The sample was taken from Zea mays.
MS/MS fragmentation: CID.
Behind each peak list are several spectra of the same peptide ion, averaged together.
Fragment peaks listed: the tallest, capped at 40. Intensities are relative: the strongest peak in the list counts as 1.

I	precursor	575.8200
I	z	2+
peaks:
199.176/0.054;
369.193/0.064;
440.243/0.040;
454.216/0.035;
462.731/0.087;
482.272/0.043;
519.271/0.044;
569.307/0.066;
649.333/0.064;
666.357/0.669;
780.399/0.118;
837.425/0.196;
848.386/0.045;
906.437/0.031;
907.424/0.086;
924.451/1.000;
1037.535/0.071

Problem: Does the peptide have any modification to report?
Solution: No reportable modification.

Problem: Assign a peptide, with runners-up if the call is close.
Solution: LISGNPSLGHR
Conf.: 0.99
Alternatives: nothing close

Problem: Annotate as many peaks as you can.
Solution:
924.451 → y9
666.357 → y6
837.425 → y8
780.399 → y7
462.731 → y9^2
907.424 → y9-NH3
1037.535 → y10
569.307 → y5
369.193 → y3
649.333 → y6-NH3
199.176 → a2
519.271 → y10^2
482.272 → y4
454.216 → y9-NH3^2
906.437 → y9-H2O

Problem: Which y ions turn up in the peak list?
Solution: y3, y4, y5, y6, y7, y8, y9 and y10.